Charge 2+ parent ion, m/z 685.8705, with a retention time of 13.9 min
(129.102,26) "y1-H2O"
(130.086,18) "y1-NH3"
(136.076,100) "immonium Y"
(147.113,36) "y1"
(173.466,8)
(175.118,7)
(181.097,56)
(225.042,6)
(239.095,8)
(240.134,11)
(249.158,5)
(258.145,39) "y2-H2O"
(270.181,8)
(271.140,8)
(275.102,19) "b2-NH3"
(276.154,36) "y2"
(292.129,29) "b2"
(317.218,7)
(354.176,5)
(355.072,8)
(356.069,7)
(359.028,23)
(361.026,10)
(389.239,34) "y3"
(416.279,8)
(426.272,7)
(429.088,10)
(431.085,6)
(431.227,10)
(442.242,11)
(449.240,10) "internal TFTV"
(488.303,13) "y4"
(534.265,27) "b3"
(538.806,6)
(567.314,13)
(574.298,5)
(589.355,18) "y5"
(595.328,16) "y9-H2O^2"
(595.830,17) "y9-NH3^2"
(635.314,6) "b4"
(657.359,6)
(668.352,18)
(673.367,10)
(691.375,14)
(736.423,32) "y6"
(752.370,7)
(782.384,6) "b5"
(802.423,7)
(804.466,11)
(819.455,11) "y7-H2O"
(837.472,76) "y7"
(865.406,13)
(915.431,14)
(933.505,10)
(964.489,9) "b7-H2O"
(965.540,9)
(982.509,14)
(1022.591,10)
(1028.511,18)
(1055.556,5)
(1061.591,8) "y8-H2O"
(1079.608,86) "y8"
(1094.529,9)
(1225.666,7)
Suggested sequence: YQK(gg)TFTVIEK
Estimated confidence: 0.99
Alternative assignments: none close
Chemical formula: C63H99N15O19
Precursor error: +1.7 ppm
Intensity explained: 61%
Bond coverage: 8 of 9
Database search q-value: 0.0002
Protein match: Delta(3,5)-Delta(2,4)-dienoyl-CoA isomerase, mitochondrial (Ech1, O35459)

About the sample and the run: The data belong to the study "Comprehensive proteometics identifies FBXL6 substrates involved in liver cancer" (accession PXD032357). Species sampled: Mus musculus. Experimental condition: material: liver tissue; health: hepatocellular carcinoma. Proteolytic enzyme: trypsin. Spectra were acquired by HCD fragmentation; the instrument was Orbitrap Fusion.